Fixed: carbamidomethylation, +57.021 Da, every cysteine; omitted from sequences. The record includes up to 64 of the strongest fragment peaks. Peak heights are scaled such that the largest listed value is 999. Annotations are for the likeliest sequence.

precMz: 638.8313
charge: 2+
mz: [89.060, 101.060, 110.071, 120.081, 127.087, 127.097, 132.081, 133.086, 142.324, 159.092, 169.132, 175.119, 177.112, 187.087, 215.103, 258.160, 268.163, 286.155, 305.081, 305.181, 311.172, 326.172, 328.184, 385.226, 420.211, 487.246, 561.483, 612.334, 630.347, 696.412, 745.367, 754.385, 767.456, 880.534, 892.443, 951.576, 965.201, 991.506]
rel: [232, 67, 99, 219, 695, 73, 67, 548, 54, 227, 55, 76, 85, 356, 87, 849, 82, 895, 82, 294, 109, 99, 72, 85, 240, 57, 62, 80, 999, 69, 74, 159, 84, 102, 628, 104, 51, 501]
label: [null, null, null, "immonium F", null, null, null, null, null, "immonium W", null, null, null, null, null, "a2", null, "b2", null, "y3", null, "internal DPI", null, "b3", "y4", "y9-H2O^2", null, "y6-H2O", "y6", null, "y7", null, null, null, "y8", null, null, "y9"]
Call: VWVFDPIDGTK
Conf.: 99%
Mods: none | Calculated monoisotopic mass: 1275.6499 Da | Mass error: -1.5 ppm | Share of listed intensity explained: 60% | Cleavages seen: 6 of 10 | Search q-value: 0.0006 | Measured neutral mass: 1275.648 Da

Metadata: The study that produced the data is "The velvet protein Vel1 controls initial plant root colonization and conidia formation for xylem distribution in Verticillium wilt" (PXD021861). Origin (species): Verticillium dahliae JR2. The digest was prepared with trypsin. Instrument used: Q Exactive HF. Peaks come from MaxQuant's processed lists, in which most multiply charged fragments are given as 1+.